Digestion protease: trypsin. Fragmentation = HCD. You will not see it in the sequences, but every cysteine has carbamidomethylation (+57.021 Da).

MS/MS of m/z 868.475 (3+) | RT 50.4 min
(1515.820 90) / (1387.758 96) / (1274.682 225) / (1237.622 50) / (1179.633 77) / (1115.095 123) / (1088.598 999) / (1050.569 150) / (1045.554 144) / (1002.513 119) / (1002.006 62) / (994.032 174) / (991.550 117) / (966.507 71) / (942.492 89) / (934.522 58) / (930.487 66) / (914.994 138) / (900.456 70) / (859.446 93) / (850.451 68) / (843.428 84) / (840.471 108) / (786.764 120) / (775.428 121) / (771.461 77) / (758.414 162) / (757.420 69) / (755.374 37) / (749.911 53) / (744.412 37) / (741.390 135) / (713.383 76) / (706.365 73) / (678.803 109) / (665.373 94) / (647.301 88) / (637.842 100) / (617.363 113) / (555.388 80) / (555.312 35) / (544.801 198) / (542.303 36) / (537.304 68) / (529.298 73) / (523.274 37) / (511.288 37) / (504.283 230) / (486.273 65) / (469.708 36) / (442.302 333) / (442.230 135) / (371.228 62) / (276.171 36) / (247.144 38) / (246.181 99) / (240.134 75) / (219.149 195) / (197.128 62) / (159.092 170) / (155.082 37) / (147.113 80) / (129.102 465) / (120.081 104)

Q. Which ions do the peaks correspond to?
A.
| m/z | ion |
|---|---|
| 147.113 | y1 |
| 246.181 | y2 |
| 442.302 | y4 |
| 555.388 | y5 |
| 771.461 | y7 |
| 934.522 | y8 |
| 991.550 | y9 |
| 1088.598 | y10 |
| 544.801 | y10^2 |
| 1274.682 | y11 |
| 637.842 | y11^2 |
| 1387.758 | y12 |
| 914.994 | y16^2 |
| 994.032 | y18^2 |
| 1050.569 | y19^2 |
| 1115.095 | y20^2 |
| 247.144 | b2 |
| 504.283 | b4 |
| 617.363 | b5 |
| 775.428 | b7 |
| 665.373 | b12^2 |
| 1515.820 | b13 |
| 758.414 | b13^2 |
| 1179.633 | b21^2 |
| 129.102 | y1-H2O |
| 486.273 | b4-H2O |
| 757.420 | b7-H2O |
| 942.492 | b9-NH3 |
| 219.149 | a2 |
| 155.082 | internal PG |
| 197.128 | internal PV |
| 276.171 | internal FK |
| 371.228 | internal KEL |
| 442.230 | internal PSEK |
| 555.312 | internal PSEKI |
| 647.301 | internal PGYSEL |
| 741.390 | internal PSEKIW |
| 120.081 | imm F |
| 159.092 | imm W |

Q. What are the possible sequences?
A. VFKELGTPSEKIWPGYSELPVVK, probability 99%

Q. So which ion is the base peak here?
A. Identity of m/z 1088.598: y10 - the last 10 residues (PGYSELPVVK), charge 1+.

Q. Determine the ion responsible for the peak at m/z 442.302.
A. The m/z 442.302 peak is y4, meaning the last 4 residues (PVVK), charge 1+.

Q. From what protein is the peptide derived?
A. Cyclin-dependent kinase 11A (CDK11A, Q9UQ88), residues 638 to 660.